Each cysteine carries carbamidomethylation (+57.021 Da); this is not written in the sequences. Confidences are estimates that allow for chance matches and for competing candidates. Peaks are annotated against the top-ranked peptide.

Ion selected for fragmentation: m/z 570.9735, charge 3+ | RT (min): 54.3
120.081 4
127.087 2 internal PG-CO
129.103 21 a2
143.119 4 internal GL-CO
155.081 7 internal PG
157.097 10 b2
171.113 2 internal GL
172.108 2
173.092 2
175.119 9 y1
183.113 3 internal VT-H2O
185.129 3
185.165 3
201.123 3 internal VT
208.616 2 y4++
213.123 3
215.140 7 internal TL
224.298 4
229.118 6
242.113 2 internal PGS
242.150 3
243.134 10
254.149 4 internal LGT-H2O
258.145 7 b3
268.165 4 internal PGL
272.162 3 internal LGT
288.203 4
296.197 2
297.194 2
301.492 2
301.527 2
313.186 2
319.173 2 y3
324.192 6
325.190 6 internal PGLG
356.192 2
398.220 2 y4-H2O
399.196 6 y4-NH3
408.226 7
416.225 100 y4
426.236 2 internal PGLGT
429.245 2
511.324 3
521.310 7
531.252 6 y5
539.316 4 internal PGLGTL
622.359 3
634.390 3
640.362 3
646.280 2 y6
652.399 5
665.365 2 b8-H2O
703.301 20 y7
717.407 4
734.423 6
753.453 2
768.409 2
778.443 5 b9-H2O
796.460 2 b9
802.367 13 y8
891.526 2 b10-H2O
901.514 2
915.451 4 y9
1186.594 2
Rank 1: GVTPGLGTLLVGDDPGSR (0.99)
PTMs: none
Calculated monoisotopic mass: 1709.8948 Da
Backbone bonds with an ion: 10 of 17
Source protein: Bifunctional protein FolD (folD, A0ABY6IAA0)
Protein's organism: Streptomyces peucetius
Precursor neutral mass: 1709.899 Da
Order not fixed by the main ion series: G1-V2, P4-L9, G16-S17

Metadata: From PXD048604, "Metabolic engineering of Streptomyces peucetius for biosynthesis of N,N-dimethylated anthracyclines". Sample: Streptomyces peucetius subsp. caesius. Cleavage enzyme: trypsin. Which instrument and fragmentation? Q Exactive HF and HCD.